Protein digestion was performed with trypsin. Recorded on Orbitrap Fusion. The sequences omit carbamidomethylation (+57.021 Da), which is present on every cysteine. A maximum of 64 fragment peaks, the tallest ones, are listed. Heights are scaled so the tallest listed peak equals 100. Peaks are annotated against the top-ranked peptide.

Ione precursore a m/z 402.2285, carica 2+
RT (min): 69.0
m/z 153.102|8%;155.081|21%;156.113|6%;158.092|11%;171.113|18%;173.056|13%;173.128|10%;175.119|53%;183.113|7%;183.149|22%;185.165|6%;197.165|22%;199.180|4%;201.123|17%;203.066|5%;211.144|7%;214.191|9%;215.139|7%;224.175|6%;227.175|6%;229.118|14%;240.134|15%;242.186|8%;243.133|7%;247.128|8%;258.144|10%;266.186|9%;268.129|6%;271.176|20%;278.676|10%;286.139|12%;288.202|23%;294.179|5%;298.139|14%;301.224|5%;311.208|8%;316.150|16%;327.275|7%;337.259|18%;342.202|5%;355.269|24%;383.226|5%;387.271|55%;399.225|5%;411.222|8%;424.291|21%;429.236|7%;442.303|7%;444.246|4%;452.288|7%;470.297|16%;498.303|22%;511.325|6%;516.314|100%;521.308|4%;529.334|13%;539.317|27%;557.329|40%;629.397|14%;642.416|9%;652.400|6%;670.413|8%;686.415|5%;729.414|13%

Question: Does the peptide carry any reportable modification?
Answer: The answer is no.

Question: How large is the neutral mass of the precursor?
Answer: 802.442 Da, the result of (m/z minus 1.00728) times 2.

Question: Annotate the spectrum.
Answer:
y2 +LD 247.13
b2 +KL 242.19
b3 +L 355.27
b4 +D 470.30
b5 +S 557.33
b6 +L 670.41
y2-H2O 229.12
y3-H2O 316.15
b2-H2O 224.18
b3-H2O 337.26
b4-H2O 452.29
b5-H2O 539.32
b6-H2O 652.40
a2 214.19
a3 327.28
a4 442.30
a5 529.33
a6 642.42
internal LLD 342.20
internal LLDS 429.24

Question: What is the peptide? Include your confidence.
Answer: KLLDSLD
How sure: 0.95
Probable second peptide in the scan: DGLEVLR/2 at m/z 401.23, with b2 173.06, y1 175.12, b3 286.14, y2 288.20, y3 387.27, y4 516.31, y5 629.40, y6 686.42